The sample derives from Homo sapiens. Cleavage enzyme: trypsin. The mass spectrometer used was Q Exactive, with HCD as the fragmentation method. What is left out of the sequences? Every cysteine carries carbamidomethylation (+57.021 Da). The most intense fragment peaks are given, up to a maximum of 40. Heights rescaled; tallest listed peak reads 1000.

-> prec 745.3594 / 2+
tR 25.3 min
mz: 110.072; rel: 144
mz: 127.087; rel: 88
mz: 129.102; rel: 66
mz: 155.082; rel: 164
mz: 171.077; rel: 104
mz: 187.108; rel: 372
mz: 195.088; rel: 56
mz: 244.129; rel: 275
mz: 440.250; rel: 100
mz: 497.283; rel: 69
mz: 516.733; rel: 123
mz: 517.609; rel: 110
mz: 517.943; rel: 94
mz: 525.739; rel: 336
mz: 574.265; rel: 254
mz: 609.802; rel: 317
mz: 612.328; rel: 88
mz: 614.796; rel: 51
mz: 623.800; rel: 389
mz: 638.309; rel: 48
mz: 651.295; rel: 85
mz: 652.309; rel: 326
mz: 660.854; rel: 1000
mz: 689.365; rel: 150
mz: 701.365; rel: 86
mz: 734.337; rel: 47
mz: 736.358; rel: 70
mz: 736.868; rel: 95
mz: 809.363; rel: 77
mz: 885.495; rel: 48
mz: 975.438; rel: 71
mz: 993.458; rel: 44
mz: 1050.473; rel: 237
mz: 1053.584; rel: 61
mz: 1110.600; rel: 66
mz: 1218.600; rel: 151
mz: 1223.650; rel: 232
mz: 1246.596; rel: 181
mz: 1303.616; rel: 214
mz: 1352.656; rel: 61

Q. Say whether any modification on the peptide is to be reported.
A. No, there is none to report.

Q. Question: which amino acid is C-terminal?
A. A, alanine.

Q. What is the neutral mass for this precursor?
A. Neutral mass = 2 × (m/z − 1.00728) = 1488.704 Da.

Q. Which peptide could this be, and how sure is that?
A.
  HGNRGETGPSGPVGPA | 0.99

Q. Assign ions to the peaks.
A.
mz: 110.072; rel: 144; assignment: H immonium
mz: 127.087; rel: 88; assignment: int(GP-CO)
mz: 129.102; rel: 66; assignment: unknown
mz: 155.082; rel: 164; assignment: int(GP)
mz: 171.077; rel: 104; assignment: unknown
mz: 187.108; rel: 372; assignment: y2
mz: 195.088; rel: 56; assignment: b2
mz: 244.129; rel: 275; assignment: y3
mz: 440.250; rel: 100; assignment: y5
mz: 497.283; rel: 69; assignment: unknown
mz: 516.733; rel: 123; assignment: b11-H2O 2+
mz: 517.609; rel: 110; assignment: unknown
mz: 517.943; rel: 94; assignment: unknown
mz: 525.739; rel: 336; assignment: b11 2+
mz: 574.265; rel: 254; assignment: b12 2+
mz: 609.802; rel: 317; assignment: unknown
mz: 612.328; rel: 88; assignment: unknown
mz: 614.796; rel: 51; assignment: b13-H2O 2+
mz: 623.800; rel: 389; assignment: b13 2+
mz: 638.309; rel: 48; assignment: unknown
mz: 651.295; rel: 85; assignment: b6
mz: 652.309; rel: 326; assignment: b14 2+
mz: 660.854; rel: 1000; assignment: unknown
mz: 689.365; rel: 150; assignment: unknown
mz: 701.365; rel: 86; assignment: unknown
mz: 734.337; rel: 47; assignment: b7-H2O
mz: 736.358; rel: 70; assignment: precursor-H2O 2+
mz: 736.868; rel: 95; assignment: unknown
mz: 809.363; rel: 77; assignment: b8
mz: 885.495; rel: 48; assignment: unknown
mz: 975.438; rel: 71; assignment: b10-H2O
mz: 993.458; rel: 44; assignment: b10
mz: 1050.473; rel: 237; assignment: b11
mz: 1053.584; rel: 61; assignment: unknown
mz: 1110.600; rel: 66; assignment: unknown
mz: 1218.600; rel: 151; assignment: a13
mz: 1223.650; rel: 232; assignment: unknown
mz: 1246.596; rel: 181; assignment: b13
mz: 1303.616; rel: 214; assignment: b14
mz: 1352.656; rel: 61; assignment: y15

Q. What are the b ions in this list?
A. b2, b6, b8, b10, b11, b12, b13 and b14.

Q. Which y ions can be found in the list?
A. y2, y3, y5 and y15.

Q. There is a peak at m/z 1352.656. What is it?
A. The ion observed at m/z 1352.656 is y15. It represents the last 15 residues (GNRGETGPSGPVGPA), charge 1+.

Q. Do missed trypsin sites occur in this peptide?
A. 1, on the C-terminal side of R4.